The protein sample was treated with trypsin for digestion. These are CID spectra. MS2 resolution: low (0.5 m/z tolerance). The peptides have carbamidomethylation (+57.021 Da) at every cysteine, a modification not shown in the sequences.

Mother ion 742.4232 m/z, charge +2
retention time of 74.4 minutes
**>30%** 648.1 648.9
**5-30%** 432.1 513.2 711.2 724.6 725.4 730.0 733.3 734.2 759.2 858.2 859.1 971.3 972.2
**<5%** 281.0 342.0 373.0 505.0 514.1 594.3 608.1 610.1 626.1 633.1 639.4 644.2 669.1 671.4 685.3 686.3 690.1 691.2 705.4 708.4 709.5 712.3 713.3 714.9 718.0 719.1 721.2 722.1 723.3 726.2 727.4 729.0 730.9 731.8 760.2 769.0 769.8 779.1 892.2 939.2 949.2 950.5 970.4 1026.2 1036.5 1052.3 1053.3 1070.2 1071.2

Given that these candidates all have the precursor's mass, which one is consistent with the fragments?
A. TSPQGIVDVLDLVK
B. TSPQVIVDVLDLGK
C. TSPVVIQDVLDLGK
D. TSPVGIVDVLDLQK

Answer: B (TSPQVIVDVLDLGK).

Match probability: 0.98
Peaks accounted for: y12++ 648.9, precursor-H2O++ 733.3, y9 971.3, y4 432.1, y7 759.2, b5 513.2, y7 13C 760.2, b5 13C 514.1, y6 644.2, b6-H2O 608.1